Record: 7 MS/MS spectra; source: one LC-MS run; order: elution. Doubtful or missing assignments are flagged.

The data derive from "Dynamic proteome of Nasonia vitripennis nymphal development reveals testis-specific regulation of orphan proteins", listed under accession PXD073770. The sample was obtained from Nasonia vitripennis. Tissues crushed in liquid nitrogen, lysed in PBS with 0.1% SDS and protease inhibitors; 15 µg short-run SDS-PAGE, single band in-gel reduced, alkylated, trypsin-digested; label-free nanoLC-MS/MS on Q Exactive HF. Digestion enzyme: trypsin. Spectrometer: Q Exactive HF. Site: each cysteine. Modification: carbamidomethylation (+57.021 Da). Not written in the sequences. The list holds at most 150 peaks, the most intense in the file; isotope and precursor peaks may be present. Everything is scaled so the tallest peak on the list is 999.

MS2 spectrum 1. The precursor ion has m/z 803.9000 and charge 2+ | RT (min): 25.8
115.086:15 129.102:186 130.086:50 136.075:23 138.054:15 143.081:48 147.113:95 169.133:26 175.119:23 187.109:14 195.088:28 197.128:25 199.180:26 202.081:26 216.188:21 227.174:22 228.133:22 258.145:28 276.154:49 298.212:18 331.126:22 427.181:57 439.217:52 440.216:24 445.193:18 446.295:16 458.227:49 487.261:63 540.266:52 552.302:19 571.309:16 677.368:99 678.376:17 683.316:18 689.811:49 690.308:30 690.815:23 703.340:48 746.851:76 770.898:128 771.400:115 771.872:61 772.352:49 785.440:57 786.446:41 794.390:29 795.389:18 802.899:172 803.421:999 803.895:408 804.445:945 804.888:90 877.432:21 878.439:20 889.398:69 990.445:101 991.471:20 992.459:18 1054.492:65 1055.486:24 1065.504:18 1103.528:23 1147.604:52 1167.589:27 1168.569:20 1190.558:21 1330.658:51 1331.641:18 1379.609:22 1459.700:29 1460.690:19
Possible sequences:
1. SNEQPNRVEIYEK at M+1 | 99%
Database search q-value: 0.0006
Ion assignments: 129.102 -> y1-H2O | 147.113 -> y1 | 1054.492 -> b9 | 439.217 -> y3 | 1147.604 -> y9 | 1330.658 -> b11 | 130.086 -> y1-NH3 | 276.154 -> y2 | 794.390 -> parent-H2O++ | 1459.700 -> b12 | 258.145 -> y2-H2O | 1167.589 -> b10 | 202.081 -> b2 | 440.216 -> y3 isotope | 136.075 -> imm(Y) | 331.126 -> b3 | 552.302 -> y4

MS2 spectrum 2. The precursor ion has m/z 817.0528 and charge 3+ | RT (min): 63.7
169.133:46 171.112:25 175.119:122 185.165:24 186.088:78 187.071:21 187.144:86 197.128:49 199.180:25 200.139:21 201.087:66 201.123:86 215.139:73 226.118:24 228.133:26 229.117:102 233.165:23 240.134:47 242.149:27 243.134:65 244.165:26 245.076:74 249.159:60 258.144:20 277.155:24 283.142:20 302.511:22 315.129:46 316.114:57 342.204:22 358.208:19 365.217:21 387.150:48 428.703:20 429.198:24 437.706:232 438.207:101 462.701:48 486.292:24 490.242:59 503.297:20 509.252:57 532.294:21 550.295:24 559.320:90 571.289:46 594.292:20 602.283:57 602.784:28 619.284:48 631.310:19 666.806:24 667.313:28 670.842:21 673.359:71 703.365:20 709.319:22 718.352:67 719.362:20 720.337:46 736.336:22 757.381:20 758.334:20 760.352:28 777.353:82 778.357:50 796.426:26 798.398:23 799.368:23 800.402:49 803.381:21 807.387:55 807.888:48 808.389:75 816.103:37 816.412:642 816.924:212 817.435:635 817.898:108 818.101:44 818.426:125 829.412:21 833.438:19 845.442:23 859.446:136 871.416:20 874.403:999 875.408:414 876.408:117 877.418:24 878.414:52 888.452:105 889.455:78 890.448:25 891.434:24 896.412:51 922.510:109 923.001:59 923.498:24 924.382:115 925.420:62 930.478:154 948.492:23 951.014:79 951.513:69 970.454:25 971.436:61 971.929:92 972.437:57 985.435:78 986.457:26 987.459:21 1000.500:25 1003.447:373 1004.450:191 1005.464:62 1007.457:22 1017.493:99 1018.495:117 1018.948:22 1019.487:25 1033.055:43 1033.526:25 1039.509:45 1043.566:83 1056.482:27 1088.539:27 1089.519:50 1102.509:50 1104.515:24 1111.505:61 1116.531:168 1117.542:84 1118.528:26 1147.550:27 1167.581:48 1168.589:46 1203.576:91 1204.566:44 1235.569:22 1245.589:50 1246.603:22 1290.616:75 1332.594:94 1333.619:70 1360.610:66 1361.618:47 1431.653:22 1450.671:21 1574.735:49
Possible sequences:
1. NAEKQFVAEADEIEPGTEWER at M+1 | 99%
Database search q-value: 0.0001
Ion assignments: 874.403 -> y7 | 875.408 -> y7 isotope | 1003.447 -> y8 | 437.706 -> y7++ | 1004.450 -> y8 isotope | 1116.531 -> y9 | 175.119 -> y1 | 1018.495 -> b9 isotope | 876.408 -> y7 2nd isotope | 888.452 -> b8 | 438.207 -> y7++ isotope | 1017.493 -> b9 | 1332.594 -> b12 | 1203.576 -> b11 | 1117.542 -> y9 isotope | 777.353 -> y6 | 186.088 -> b2 | 889.455 -> b8 isotope | 985.435 -> y8-H2O | 245.076 -> int. DE | 215.139 -> int. EI-CO | 718.352 -> b6 | 201.087 -> int. AE | 1360.610 -> y11 | 243.134 -> int. EI | 971.436 -> b18-NH3++ | 490.242 -> y3 | 602.283 -> b11++ | 316.114 -> int. EAD | 509.252 -> b9++ | 778.357 -> y6 isotope | 1245.589 -> y10 | 800.402 -> b7-NH3 | 1574.735 -> b14 | 619.284 -> y4 | 387.150 -> int. AEAD | 1361.618 -> y11 isotope | 240.134 -> int. EK-H2O | 720.337 -> y5 | 571.289 -> b5 | 315.129 -> b3 | 602.784 -> b11++ isotope | 667.313 -> b12++ isotope | 1088.539 -> b10 | 171.112 -> int. VA | 429.198 -> y7-NH3++ | 877.418 -> y7 3rd isotope | 666.806 -> b12++ | 1431.653 -> y12 | 187.071 -> int. AD | 503.297 -> int. KQFV | 871.416 -> b8-NH3 | 258.144 -> int. EK | 428.703 -> y7-H2O++

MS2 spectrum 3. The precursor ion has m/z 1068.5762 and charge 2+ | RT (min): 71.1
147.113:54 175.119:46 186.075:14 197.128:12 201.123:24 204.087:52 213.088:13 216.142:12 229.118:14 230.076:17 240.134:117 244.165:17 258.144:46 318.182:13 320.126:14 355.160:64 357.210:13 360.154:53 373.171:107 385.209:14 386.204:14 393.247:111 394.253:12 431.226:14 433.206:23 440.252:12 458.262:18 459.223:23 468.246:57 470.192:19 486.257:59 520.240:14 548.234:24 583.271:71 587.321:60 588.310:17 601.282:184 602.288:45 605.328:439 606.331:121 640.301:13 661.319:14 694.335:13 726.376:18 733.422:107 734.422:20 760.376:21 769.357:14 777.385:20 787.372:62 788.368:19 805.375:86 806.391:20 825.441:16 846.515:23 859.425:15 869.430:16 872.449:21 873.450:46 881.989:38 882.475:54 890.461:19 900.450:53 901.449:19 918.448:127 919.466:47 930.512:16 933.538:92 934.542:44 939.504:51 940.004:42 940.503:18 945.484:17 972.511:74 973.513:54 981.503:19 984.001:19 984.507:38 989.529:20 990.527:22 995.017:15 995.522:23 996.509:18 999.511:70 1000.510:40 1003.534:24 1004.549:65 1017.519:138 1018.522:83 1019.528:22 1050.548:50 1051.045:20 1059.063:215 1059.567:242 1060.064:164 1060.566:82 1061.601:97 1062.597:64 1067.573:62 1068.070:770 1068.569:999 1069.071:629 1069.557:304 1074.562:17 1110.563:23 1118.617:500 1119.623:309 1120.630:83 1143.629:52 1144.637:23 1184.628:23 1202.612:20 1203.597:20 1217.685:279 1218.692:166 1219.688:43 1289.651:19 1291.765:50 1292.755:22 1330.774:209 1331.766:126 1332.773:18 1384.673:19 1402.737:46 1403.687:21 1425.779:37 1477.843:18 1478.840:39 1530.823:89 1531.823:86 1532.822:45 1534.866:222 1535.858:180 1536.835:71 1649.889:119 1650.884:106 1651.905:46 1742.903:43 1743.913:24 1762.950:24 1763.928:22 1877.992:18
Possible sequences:
1. EKDIDGFLVGGASLKPDFVK at M+1 | 99%
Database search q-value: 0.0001
Ion assignments: 1068.569 -> parent++ isotope | 1068.070 -> parent++ | 1069.071 -> parent++ 2nd isotope | 1118.617 -> y11 | 605.328 -> y5 | 1119.623 -> y11 isotope | 1217.685 -> y12 | 1059.567 -> parent-H2O++ isotope | 1534.866 -> y15 | 1059.063 -> parent-H2O++ | 1330.774 -> y13 | 601.282 -> b5 | 1535.858 -> y15 isotope | 1218.692 -> y12 isotope | 1060.064 -> parent-H2O++ 2nd isotope | 1017.519 -> b9 | 918.448 -> b8 | 1331.766 -> y13 isotope | 606.331 -> y5 isotope | 1649.889 -> y16 | 240.134 -> b2-H2O | 393.247 -> y3 | 733.422 -> y6 | 373.171 -> b3 | 1650.884 -> y16 isotope | 1061.601 -> y10 | 933.538 -> y8 | 1530.823 -> b15 | 1531.823 -> b15 isotope | 805.375 -> b7 | 1120.630 -> y11 2nd isotope | 1018.522 -> b9 isotope | 1060.566 -> parent-H2O++ 3rd isotope | 583.271 -> b5-H2O | 999.511 -> b9-H2O | 1062.597 -> y10 isotope | 355.160 -> b3-H2O | 787.372 -> b7-H2O | 587.321 -> y5-H2O | 486.257 -> b4 | 468.246 -> b4-H2O | 147.113 -> y1 | 360.154 -> int. PDF | 900.450 -> b8-H2O | 939.504 -> y18++ | 258.144 -> b2 | 1402.737 -> b14 | 602.288 -> b5 isotope | 1532.822 -> b15 2nd isotope | 934.542 -> y8 isotope | 1742.903 -> b17 | 1219.688 -> y12 2nd isotope | 940.004 -> y18++ isotope | 1000.510 -> b9-H2O isotope | 1478.840 -> y14 isotope | 881.989 -> y17++ | 1743.913 -> b17 isotope | 1762.950 -> y17 | 1003.534 -> y19++ | 201.123 -> int. SL | 459.223 -> int. PDFV | 433.206 -> int. IDGF | 995.522 -> b19++ isotope | 846.515 -> y7 | 990.527 -> a9 isotope | 1019.528 -> b9 2nd isotope | 734.422 -> y6 isotope | 1202.612 -> b12 | 989.529 -> a9 | 1289.651 -> b13 | 901.449 -> b8-H2O isotope | 890.461 -> a8 | 788.368 -> b7-H2O isotope | 1477.843 -> y14 | 1332.773 -> y13 2nd isotope | 940.503 -> y18++ 2nd isotope | 458.262 -> a4 | 1877.992 -> y18 | 1074.562 -> b10 | 945.484 -> b18++ | 588.310 -> y5-NH3 | 825.441 -> y16++ | 930.512 -> y18-H2O++ | 995.017 -> b19++ | 320.126 -> int. DGF | 229.118 -> int. DI | 213.088 -> int. PD | 640.301 -> b6-H2O | 357.210 -> int. KDI | 318.182 -> int. GFL | 394.253 -> y3 isotope

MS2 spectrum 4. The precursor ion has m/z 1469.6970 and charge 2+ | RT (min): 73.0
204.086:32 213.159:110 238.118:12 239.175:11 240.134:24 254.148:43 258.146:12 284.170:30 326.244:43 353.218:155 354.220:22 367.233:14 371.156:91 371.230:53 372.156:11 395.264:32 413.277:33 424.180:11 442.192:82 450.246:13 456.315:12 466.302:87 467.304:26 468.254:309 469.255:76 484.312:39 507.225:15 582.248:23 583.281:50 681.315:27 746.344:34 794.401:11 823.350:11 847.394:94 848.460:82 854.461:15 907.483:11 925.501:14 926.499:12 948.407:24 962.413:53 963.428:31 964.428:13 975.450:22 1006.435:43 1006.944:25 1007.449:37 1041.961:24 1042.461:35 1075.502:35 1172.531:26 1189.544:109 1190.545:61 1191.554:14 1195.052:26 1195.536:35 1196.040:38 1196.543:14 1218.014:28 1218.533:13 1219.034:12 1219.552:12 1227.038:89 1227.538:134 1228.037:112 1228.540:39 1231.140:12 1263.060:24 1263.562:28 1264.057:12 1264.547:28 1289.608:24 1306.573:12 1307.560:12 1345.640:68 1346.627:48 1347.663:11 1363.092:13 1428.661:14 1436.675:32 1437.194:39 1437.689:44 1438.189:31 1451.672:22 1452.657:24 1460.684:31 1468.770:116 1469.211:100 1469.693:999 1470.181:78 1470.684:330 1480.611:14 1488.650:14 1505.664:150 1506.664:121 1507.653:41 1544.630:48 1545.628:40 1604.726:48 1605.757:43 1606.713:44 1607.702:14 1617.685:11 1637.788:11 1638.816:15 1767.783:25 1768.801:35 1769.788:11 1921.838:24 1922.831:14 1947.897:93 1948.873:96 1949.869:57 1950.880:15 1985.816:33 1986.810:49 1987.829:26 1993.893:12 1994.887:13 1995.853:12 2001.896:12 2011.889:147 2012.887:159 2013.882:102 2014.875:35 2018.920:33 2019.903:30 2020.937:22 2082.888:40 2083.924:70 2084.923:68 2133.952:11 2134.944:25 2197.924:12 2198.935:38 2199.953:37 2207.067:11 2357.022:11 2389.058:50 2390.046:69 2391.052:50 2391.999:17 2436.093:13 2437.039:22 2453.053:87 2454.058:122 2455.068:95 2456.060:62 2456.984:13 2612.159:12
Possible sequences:
1. VIISAPSADAPM[Oxidation]YVCGVNLDTYDPSHK at M+2 | 98%
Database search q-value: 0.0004
Ion assignments: 468.254 -> y4 | 2012.887 -> y17 isotope | 1505.664 -> y13 | 2011.889 -> y17 | 1227.538 -> y22++ isotope | 2454.058 -> y22 isotope | 1506.664 -> y13 isotope | 1228.037 -> y22++ 2nd isotope | 213.159 -> b2 | 1189.544 -> y10 | 2013.882 -> y17 2nd isotope | 2455.068 -> y22 2nd isotope | 847.394 -> y7 | 371.156 -> int. PSAD | 1227.038 -> y22++ | 2453.053 -> y22 | 466.302 -> b5-H2O | 442.192 -> int. PSADA | 469.255 -> y4 isotope | 2390.046 -> y22-CH4SO isotope | 1345.640 -> y12 | 2456.060 -> y22 3rd isotope | 1190.545 -> y10 isotope | 962.413 -> y8 | 2389.058 -> y22-CH4SO | 2391.052 -> y22-CH4SO 2nd isotope | 583.281 -> y5 | 1604.726 -> y14 | 1006.435 -> y17++ | 326.244 -> b3 | 2082.888 -> y18 | 484.312 -> b5 | 1228.540 -> y22++ 3rd isotope | 2198.935 -> y19 isotope | 1007.449 -> y17++ 2nd isotope | 2199.953 -> y19 2nd isotope | 2014.875 -> y17 3rd isotope | 1075.502 -> y9 | 1042.461 -> y18++ isotope | 1768.801 -> y15 isotope | 746.344 -> y6 | 2018.920 -> y18-CH4SO | 413.277 -> b4 | 395.264 -> b4-H2O | 284.170 -> y2 | 1218.014 -> y22-H2O++ | 1172.531 -> y10-NH3 | 467.304 -> b5-H2O isotope | 1767.783 -> y15 | 2134.944 -> y19-CH4SO isotope | 1006.944 -> y17++ isotope | 1041.961 -> y18++ | 507.225 -> int. PM[Oxidation]YV | 854.461 -> b9 | 925.501 -> b10 | 1488.650 -> y13-NH3 | 1191.554 -> y10 2nd isotope | 1994.887 -> y17-H2O isotope | 1218.533 -> y22-NH3++ | 450.246 -> y4-H2O | 1993.893 -> y17-H2O | 926.499 -> b10 isotope | 1219.034 -> y22-NH3++ isotope | 456.315 -> a5 | 2197.924 -> y19 | 372.156 -> int. PSAD isotope | 2133.952 -> y19-CH4SO | 907.483 -> b10-H2O

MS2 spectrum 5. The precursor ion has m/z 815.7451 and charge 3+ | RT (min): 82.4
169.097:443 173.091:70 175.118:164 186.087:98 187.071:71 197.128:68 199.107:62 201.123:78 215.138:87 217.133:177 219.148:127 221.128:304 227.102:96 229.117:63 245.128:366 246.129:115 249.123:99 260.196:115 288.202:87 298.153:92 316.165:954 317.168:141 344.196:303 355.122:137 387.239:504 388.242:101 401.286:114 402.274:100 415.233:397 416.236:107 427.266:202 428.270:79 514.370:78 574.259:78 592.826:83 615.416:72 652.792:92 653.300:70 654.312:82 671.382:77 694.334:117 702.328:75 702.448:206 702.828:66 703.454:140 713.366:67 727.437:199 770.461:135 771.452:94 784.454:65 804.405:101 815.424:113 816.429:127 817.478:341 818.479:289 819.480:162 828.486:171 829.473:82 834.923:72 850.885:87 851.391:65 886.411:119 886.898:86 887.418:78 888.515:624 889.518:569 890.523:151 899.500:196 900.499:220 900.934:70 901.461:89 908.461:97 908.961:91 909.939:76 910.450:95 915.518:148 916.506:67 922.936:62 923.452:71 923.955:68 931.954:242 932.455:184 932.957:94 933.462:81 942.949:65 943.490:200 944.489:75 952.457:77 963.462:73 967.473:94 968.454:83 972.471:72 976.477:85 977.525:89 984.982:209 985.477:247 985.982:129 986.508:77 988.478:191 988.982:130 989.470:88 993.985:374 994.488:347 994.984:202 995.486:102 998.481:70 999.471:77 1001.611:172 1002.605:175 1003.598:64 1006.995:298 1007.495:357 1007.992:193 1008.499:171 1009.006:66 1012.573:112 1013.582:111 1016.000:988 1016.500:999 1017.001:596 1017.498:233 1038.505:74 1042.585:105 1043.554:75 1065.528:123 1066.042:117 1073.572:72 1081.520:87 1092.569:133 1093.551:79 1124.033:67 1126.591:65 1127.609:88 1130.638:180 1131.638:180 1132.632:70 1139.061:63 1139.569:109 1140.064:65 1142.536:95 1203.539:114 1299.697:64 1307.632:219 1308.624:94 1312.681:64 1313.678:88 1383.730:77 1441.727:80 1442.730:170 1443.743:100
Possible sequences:
1. APFVPAPLAEDGTVVDTPEVAALK plus a calcium ion in place of two protons (+37.947 Da), site not determined | 40%
Ion assignments: 1016.500 -> y20++ isotope | 1016.000 -> y20++ | 316.165 -> b3 | 1017.001 -> y20++ 2nd isotope | 387.239 -> a4 | 169.097 -> b2 | 415.233 -> b4 | 1007.495 -> y20-H2O++ isotope | 344.196 -> int. PFV | 1006.995 -> y20-H2O++ | 931.954 -> y18++ | 1017.498 -> y20++ 3rd isotope | 727.437 -> y7 | 1007.992 -> y20-H2O++ 2nd isotope | 932.455 -> y18++ isotope | 1008.499 -> y20-H2O++ 3rd isotope | 828.486 -> y8 | 317.168 -> b3 isotope | 1065.528 -> y21++ | 260.196 -> y2 | 1203.539 -> b12 | 1139.569 -> y22++ isotope | 416.236 -> b4 isotope | 1042.585 -> y10 | 388.242 -> a4 isotope | 402.274 -> y4 | 967.473 -> y19++ | 932.957 -> y18++ 2nd isotope | 298.153 -> b3-H2O | 933.462 -> y18++ 3rd isotope | 1140.064 -> y22++ 2nd isotope | 1139.061 -> y22++

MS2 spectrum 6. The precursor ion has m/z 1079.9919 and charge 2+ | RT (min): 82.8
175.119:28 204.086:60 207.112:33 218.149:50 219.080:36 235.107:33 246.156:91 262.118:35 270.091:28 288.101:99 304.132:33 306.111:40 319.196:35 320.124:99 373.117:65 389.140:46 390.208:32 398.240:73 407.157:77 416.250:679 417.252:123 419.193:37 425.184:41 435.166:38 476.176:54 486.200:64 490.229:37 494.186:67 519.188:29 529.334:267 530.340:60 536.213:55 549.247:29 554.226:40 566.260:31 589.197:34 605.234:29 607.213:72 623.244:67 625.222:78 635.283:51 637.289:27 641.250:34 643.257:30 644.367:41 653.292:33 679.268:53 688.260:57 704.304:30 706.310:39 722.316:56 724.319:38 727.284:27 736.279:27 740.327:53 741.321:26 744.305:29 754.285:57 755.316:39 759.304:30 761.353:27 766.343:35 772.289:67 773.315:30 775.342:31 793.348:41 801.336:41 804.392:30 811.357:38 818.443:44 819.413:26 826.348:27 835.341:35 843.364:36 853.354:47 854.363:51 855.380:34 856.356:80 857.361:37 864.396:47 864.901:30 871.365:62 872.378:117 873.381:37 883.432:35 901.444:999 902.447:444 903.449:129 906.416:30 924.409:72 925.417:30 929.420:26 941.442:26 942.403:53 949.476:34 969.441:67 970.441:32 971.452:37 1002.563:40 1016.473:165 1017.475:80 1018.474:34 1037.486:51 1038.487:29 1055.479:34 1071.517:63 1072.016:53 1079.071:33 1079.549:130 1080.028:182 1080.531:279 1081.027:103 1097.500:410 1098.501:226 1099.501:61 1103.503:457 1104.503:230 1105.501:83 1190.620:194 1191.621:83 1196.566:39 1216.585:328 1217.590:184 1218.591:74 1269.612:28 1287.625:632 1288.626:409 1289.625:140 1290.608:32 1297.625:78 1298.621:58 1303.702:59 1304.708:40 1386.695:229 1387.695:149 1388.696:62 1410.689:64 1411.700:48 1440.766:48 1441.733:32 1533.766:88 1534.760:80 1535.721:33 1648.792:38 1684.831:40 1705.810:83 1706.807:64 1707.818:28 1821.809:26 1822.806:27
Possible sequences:
1. MSSFGDFVALSDPCDLPTAK at M+1 | 99%
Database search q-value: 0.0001
Ion assignments: 901.444 -> y8 | 416.250 -> y4 | 1287.625 -> y12 | 1103.503 -> y10 | 902.447 -> y8 isotope | 1288.626 -> y12 isotope | 1216.585 -> y11 | 529.334 -> y5 | 1104.503 -> y10 isotope | 1386.695 -> y13 | 1217.590 -> y11 isotope | 1016.473 -> y9 | 1387.695 -> y13 isotope | 1289.625 -> y12 2nd isotope | 903.449 -> y8 2nd isotope | 417.252 -> y4 isotope | 288.101 -> b3-H2O | 320.124 -> int. FGD | 1533.766 -> y14 | 1105.501 -> y10 2nd isotope | 1705.810 -> y16 | 1017.475 -> y9 isotope | 1534.760 -> y14 isotope | 625.222 -> b6 | 407.157 -> int. SFGD | 1218.591 -> y11 2nd isotope | 398.240 -> y4-H2O | 607.213 -> b6-H2O | 772.289 -> b7 | 373.117 -> int. DPC | 486.200 -> int. PCDL | 1706.807 -> y16 isotope | 871.365 -> b8 | 1388.696 -> y13 2nd isotope | 530.340 -> y5 isotope | 754.285 -> b7-H2O | 942.403 -> b9 | 854.363 -> b8-H2O isotope | 1037.486 -> b10-H2O | 218.149 -> y2 | 853.354 -> b8-H2O | 644.367 -> y6 | 306.111 -> b3 | 1648.792 -> y15 | 435.166 -> b4-H2O | 419.193 -> int. GDFV | 219.080 -> b2 | 843.364 -> a8 | 883.432 -> y8-H2O | 319.196 -> y3 | 1018.474 -> y9 2nd isotope | 1055.479 -> b10 | 207.112 -> int. SF-CO | 235.107 -> int. SF | 804.392 -> y7 | 744.305 -> a7 | 1038.487 -> b10-H2O isotope | 1269.612 -> y12-H2O | 1707.818 -> y16 2nd isotope

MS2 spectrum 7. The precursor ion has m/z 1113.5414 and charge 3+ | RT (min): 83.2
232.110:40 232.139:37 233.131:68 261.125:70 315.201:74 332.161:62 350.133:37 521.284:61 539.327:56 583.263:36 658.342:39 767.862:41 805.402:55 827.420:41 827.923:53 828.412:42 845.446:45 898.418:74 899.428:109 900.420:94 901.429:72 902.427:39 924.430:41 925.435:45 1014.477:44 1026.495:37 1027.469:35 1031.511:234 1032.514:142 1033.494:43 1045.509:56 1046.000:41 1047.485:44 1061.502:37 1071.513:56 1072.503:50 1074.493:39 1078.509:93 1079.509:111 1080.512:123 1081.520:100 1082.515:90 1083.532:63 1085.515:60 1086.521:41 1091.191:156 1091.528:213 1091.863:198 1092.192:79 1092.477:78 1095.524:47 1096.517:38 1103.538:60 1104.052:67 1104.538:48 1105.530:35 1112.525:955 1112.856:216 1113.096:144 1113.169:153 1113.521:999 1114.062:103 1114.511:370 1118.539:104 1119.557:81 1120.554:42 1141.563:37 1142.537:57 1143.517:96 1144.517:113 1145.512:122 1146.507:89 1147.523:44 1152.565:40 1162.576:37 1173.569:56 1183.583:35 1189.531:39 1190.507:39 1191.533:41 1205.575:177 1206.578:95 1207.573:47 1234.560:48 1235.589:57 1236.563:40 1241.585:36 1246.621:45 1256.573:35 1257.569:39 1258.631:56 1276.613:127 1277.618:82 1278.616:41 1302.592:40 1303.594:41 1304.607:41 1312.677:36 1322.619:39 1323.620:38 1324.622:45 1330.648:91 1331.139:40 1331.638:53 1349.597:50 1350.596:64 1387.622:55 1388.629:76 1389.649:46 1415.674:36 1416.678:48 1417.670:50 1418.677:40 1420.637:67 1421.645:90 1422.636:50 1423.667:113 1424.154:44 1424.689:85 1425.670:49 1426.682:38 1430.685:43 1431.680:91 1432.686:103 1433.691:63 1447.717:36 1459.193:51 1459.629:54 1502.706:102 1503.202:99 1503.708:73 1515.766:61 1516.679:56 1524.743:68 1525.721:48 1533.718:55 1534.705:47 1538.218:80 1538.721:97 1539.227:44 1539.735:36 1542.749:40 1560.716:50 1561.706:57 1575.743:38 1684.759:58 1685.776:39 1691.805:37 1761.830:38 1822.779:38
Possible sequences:
1. CVEATKPLLEAVDNLCTFASSPEFTNQPAK at M+1 | 80%
2. CVEATKPLLEAVDN[Deamidated]LCTFASSPEFTNQPAK | 5%
Deamidation and a 13C precursor both add about 1 Da.
Ion assignments under the best match: 1031.511 -> y9 | 1205.575 -> y11 | 1032.514 -> y9 isotope | 1276.613 -> y12 | 1145.512 -> b21-NH3++ | 1423.667 -> y13 | 899.428 -> y16++ | 1118.539 -> y10 | 1206.578 -> y11 isotope | 1277.618 -> y12 isotope | 315.201 -> y3 | 898.418 -> b16-H2O++ | 1524.743 -> y14 | 1684.759 -> y15 | 805.402 -> y7 | 827.923 -> b15++ isotope | 1560.716 -> b28++ | 1207.573 -> y11 2nd isotope | 1014.477 -> y9-NH3 | 1430.685 -> y26-H2O++ | 1278.616 -> y12 2nd isotope | 827.420 -> b15++ | 232.110 -> a2 | 1685.776 -> y15 isotope | 658.342 -> y6